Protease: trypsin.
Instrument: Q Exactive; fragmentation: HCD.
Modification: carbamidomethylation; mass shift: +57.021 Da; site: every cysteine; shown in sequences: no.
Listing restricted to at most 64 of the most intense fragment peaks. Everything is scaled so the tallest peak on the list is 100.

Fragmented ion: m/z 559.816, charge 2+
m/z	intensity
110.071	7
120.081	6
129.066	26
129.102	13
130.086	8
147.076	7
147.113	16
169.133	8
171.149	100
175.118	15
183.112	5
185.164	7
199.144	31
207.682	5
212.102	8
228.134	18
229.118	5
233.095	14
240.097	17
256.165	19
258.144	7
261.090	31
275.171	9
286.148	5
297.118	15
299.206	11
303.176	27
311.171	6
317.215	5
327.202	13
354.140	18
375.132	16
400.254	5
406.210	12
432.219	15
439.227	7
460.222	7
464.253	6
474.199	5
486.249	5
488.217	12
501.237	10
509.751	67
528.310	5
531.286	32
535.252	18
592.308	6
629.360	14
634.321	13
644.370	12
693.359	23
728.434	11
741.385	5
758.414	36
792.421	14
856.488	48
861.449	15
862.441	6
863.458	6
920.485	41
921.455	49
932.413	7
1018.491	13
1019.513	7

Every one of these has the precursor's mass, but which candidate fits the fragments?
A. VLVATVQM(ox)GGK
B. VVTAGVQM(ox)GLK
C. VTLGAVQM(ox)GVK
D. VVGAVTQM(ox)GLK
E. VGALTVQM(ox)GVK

Option: D; peptide: VVGAVTQM(ox)GLK.

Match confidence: 99%
Explained peaks: 147.113 y1 | 317.215 y3 | 464.253 y4 | 592.308 y5 | 693.359 y6 | 792.421 y7 | 863.458 y8 | 920.485 y9 | 199.144 b2 | 256.165 b3 | 327.202 b4 | 129.102 y1-H2O | 130.086 y1-NH3 | 299.206 y3-H2O | 400.254 y4-CH4SO | 528.310 y5-CH4SO | 629.360 y6-CH4SO | 856.488 y9-CH4SO | 171.149 a2 | 228.134 internal-VGA